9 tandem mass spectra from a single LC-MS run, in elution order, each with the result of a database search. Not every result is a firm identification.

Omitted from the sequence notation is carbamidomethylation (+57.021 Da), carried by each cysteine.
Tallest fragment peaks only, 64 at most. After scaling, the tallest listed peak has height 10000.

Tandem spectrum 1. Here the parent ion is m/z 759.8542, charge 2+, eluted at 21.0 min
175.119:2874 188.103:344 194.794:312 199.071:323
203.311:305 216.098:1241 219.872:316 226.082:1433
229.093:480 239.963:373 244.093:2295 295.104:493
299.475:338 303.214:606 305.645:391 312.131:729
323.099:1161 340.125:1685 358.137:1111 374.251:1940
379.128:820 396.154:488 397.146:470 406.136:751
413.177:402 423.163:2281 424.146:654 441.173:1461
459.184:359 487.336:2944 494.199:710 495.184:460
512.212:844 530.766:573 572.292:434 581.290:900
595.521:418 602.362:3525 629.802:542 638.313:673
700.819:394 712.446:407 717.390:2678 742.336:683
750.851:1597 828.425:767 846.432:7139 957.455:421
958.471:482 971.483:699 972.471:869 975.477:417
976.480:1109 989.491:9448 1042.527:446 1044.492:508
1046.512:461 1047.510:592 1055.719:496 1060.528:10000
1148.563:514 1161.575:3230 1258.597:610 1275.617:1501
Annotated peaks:
ion	m/z
y1	175.119
a2	216.098
b2-H2O	226.082
internal NN	229.093
b2	244.093
y2	303.214
b3-H2O	340.125
b3	358.137
y3	374.251
b4-H2O	441.173
b4	459.184
y4	487.336
b5-H2O	512.212
y9²⁺	530.766
y10-H2O²⁺	572.292
y10²⁺	581.290
y5	602.362
y11-NH3²⁺	629.802
y11²⁺	638.313
y6	717.390
precursor-H2O²⁺	750.851
y7-H2O	828.425
y7	846.432
y8-H2O	971.483
y8-NH3	972.471
y8	989.491
y9-H2O	1042.527
y9	1060.528
y10	1161.575
y11-NH3	1258.597
y11	1275.617
Proposed sequence: ENNTAE[Methyl]EDDIAKR (90%)
Bonds covered: 11 of 12; Protein's organism: Flavobacterium johnsoniae

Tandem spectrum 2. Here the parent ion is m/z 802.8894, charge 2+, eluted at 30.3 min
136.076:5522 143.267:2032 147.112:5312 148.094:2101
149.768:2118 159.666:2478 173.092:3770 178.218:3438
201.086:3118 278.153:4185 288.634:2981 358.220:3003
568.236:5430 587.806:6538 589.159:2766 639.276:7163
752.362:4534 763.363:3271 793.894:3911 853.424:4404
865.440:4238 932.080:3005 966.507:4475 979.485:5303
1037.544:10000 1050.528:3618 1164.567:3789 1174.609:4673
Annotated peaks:
ion	m/z
Y immonium	136.076
y1	147.112
a2	173.092
b2	201.086
y2	278.153
b5	568.236
y10²⁺	587.806
b6	639.276
b7	752.362
precursor-H2O²⁺	793.894
y7	853.424
b8	865.440
y8	966.507
b9	979.485
y9	1037.544
b10	1050.528
b11	1164.567
y10	1174.609
Proposed sequence: [Acetyl]-SATEHAILNANYMK (80%)

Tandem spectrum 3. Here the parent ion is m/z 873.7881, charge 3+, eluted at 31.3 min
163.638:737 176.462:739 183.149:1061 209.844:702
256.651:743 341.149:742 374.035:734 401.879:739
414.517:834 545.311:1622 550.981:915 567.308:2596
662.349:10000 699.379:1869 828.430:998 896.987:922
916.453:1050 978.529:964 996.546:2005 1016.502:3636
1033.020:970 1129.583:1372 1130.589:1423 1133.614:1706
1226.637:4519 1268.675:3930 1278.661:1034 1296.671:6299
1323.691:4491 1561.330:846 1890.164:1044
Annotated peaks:
ion	m/z
internal PEN	341.149
b10²⁺	567.308
y12²⁺	662.349
y6	699.379
y7	828.430
b9-H2O	978.529
b9	996.546
y9	1016.502
y10	1129.583
y10 isotope	1130.589
b10	1133.614
y11	1226.637
a11	1268.675
b11-H2O	1278.661
b11	1296.671
y12	1323.691
Proposed sequence: EGNSILRP[Oxidation]IHYPPITSEPENAIR (35%)

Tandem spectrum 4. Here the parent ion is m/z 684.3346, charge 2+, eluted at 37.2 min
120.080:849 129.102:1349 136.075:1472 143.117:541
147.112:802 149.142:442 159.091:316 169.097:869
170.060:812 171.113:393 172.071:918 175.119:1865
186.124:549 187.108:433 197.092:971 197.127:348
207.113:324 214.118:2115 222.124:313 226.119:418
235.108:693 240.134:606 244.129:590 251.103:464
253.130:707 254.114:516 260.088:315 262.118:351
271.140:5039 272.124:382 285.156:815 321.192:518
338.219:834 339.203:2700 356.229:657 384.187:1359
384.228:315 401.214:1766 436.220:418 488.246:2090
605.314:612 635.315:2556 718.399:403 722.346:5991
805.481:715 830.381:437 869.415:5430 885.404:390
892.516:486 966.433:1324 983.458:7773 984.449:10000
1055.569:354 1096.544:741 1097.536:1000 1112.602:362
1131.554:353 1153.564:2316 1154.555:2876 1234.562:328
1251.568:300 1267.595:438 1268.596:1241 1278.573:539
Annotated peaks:
ion	m/z
F immonium	120.080
internal GI-CO	143.117
internal GI	171.113
internal NG	172.071
y1	175.119
a2	186.124
b2-NH3	197.092
internal FS-CO	207.113
b2	214.118
internal FS	235.108
b3-H2O	253.130
b3-NH3	254.114
b3	271.140
internal NGI	285.156
a4	356.229
y3-NH3	384.187
b4	384.228
y3	401.214
y4	488.246
y5	635.315
y6	722.346
y7	869.415
y8-H2O	966.433
y8	984.449
y9	1097.536
y10	1154.555
y11-NH3	1251.568
y11	1268.596
Proposed sequence: VNGIN[Deamidated]FSFSPER (95%)
Bonds covered: 10 of 11; Protein's organism: Flavobacterium johnsoniae

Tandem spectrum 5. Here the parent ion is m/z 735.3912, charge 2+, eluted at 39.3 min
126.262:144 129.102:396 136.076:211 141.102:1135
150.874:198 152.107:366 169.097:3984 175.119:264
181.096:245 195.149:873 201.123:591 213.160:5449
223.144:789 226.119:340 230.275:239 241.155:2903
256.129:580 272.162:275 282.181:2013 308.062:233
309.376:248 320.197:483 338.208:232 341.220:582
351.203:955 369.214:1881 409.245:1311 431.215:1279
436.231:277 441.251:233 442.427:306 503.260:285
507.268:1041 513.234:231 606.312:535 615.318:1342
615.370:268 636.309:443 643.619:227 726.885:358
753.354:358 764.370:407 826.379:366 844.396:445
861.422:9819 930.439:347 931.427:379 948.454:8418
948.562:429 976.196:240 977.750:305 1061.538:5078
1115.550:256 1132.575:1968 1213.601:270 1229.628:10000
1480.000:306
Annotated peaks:
ion	m/z
internal PA-CO	141.102
internal PA	169.097
y1	175.119
internal LS	201.123
a2	213.160
b2-H2O	223.144
internal PQ	226.119
b2	241.155
internal ALS	272.162
internal PAL	282.181
b3-H2O	320.197
b3	338.208
internal PALS	369.214
b4	409.245
y7²⁺	431.215
y3	436.231
y4	507.268
y11-H2O²⁺	606.312
y11²⁺	615.318
y5	636.309
precursor-NH3²⁺	726.885
y6	764.370
y7-NH3	844.396
y7	861.422
y8-H2O	930.439
y8-NH3	931.427
y8	948.454
y9	1061.538
y10-NH3	1115.550
y10	1132.575
y11	1229.628
Proposed sequence: [Delta:H(2)C(2)]-LTPALSPQEAFNR (85%)
Bonds covered: 10 of 12; Protein's organism: Flavobacterium johnsoniae

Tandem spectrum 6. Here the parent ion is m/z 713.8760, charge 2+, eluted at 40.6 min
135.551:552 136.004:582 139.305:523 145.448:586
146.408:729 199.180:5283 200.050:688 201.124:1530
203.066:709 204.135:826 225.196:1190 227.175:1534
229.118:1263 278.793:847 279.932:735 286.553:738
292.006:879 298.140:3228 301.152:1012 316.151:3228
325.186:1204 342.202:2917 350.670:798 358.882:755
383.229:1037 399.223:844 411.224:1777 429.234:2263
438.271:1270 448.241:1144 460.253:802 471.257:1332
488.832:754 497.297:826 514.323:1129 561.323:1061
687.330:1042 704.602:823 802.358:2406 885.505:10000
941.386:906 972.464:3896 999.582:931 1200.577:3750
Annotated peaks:
ion	m/z
a2	199.180
y2	204.135
b2	227.175
y3	301.152
b3	342.202
internal IDLG	399.223
y5	471.257
y7	687.330
y8	802.358
y10	972.464
y12	1200.577
Proposed sequence: LIDLGIDTDGLN[Ammonia-loss]GK (75%)

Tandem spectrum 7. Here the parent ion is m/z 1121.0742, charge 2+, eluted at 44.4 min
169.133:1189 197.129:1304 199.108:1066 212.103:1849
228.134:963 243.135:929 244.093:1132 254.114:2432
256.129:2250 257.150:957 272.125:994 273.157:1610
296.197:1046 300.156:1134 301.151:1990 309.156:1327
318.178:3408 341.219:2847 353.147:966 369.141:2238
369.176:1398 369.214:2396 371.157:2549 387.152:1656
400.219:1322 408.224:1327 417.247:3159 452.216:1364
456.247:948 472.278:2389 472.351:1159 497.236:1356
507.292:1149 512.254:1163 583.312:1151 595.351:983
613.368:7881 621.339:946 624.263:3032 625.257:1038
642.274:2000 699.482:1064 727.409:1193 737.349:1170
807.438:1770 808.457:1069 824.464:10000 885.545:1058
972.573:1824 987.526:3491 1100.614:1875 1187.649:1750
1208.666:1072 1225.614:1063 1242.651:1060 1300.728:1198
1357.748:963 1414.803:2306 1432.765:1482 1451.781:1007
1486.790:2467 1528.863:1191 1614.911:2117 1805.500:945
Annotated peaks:
ion	m/z
internal PV-CO	169.133
internal PV	197.129
internal PT	199.108
internal PN	212.103
internal IE	243.135
internal QD	244.093
b2-H2O	254.114
internal PTG	256.129
b2	272.125
internal PVV	296.197
internal GIE	300.156
y3-NH3	301.151
internal PNP	309.156
y3	318.178
b3-H2O	369.141
internal PTGI	369.214
internal DPTG	371.157
b3	387.152
y4-NH3	400.219
internal PNPV	408.224
y4	417.247
internal PNPVV	507.292
y6	613.368
internal PNPVVN	621.339
b6-H2O	624.263
b6	642.274
y7	727.409
b7-H2O	737.349
y8-NH3	807.438
y8	824.464
y9	987.526
y10	1100.614
y11	1187.649
y12	1300.728
y13	1357.748
y14	1486.790
Proposed sequence: [Acetyl]-TQDPTGIEGLSLYPNPVVNGK (85%)
Bonds covered: 14 of 20; Protein's organism: Flavobacterium johnsoniae

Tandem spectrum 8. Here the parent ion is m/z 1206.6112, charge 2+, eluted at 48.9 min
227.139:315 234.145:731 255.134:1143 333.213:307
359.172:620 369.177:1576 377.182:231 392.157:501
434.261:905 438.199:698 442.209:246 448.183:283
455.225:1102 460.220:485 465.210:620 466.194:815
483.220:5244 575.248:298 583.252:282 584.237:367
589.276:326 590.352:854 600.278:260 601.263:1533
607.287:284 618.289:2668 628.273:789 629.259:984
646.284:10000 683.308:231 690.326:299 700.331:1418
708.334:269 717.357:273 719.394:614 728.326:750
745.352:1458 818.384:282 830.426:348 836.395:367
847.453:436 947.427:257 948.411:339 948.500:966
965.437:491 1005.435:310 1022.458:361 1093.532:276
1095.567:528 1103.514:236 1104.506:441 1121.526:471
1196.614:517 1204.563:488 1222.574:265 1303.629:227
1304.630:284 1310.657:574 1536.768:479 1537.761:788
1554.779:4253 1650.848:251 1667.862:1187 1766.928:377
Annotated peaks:
ion	m/z
a2	227.139
y2	234.145
b2	255.134
y3	333.213
internal PFN	359.172
b3	369.177
internal NYV	377.182
internal NNY	392.157
y4	434.261
a4	455.225
internal PFNT	460.220
b4-H2O	465.210
b4-NH3	466.194
b4	483.220
y6	590.352
internal PFNTF	607.287
a5	618.289
b5-H2O	628.273
b5-NH3	629.259
b5	646.284
internal PFNTFT	708.334
a6	717.357
y7	719.394
b6-NH3	728.326
b6	745.352
y8-NH3	830.426
y8	847.453
y9	948.500
y10	1095.567
y11	1196.614
y12	1310.657
y14-H2O	1536.768
y14-NH3	1537.761
y14	1554.779
y15-NH3	1650.848
y15	1667.862
y16	1766.928
Proposed sequence: [Delta:H(2)C(2)]-LDNNYVLPFNTFTQEGVTVSK (85%)
Bonds covered: 16 of 20; Protein's organism: Flavobacterium johnsoniae

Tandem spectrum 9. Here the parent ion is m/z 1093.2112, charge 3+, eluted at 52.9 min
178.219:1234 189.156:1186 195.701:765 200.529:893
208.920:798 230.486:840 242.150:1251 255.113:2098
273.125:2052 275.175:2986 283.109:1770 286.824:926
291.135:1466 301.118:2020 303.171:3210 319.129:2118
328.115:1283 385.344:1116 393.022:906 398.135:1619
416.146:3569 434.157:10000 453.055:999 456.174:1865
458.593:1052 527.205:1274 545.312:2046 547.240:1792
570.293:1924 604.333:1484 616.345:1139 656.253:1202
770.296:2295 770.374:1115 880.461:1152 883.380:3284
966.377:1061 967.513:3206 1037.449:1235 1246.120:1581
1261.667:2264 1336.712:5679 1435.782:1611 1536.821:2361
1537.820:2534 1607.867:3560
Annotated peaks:
ion	m/z
internal IQ	242.150
a2	291.135
b2-H2O	301.118
b2	319.129
internal PDD	328.115
b3-H2O	416.146
b3	434.157
internal PDDQ	456.174
b4	547.240
y5	604.333
internal PDDQAE	656.253
b6-H2O	770.374
y8	967.513
y12	1336.712
y13	1435.782
y14	1536.821
y14 isotope	1537.820
y15	1607.867
Proposed sequence: [Acetyl]-EFDIQIPDDQAENIATVGQAISYIEEAKK (40%)

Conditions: Species: Flavobacterium johnsoniae UW101. Sample details: strain: UW101; extract: SDS-PAGE gel bands, trypsin digest. Proteolytic enzyme: trypsin. Acquisition was done on Orbitrap Fusion Lumos.